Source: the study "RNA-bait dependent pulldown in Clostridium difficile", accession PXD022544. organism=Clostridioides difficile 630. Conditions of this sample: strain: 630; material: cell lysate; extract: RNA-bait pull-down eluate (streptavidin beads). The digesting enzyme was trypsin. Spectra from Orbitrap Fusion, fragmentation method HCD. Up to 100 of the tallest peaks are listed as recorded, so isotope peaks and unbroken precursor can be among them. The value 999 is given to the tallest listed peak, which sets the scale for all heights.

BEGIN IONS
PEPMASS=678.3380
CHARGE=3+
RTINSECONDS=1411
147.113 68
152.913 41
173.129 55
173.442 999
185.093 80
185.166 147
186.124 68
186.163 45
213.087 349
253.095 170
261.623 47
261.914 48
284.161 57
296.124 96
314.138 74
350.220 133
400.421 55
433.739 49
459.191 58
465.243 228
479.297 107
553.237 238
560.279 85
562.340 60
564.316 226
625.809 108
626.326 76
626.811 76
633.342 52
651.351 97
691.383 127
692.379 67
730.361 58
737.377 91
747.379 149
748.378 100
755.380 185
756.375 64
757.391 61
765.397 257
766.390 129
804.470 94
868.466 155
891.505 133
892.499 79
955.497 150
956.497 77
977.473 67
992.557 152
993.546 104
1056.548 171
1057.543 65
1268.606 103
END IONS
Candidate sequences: {"VIHDVSNPDTSIEM[+15.9949]FGKK": "almost certain"}
PTMs: oxidation on M14
Bond coverage: 12 of 17
Organism: Clostridioides difficile
Precursor neutral mass: 2031.992 Da
Order taken from the database: V1-H3, P8-D9, F15-K17
Matched peaks: 147.113 = y1; 185.093 = int(PD-CO); 185.166 = a2; 186.124 = int(GK); 213.087 = int(PD); 253.095 = int(HD); 296.124 = int(PDT-H2O); 314.138 = int(PDT); 350.220 = b3; 465.243 = b4; 479.297 = y4; 562.340 = y5-CH4SO; 564.316 = b5; 625.809 = y11-H2O^2; 626.326 = y5; 633.342 = b6-H2O; 651.351 = b6; 691.383 = y6-CH4SO; 737.377 = y6-H2O; 747.379 = b7-H2O; 748.378 = b7-H2O 13C; 755.380 = y6; 765.397 = b7; 804.470 = y7-CH4SO; 868.466 = y7; 955.497 = y8; 956.497 = y8 13C; 977.473 = b9; 1056.548 = y9; 1057.543 = y9 13C; 1268.606 = y11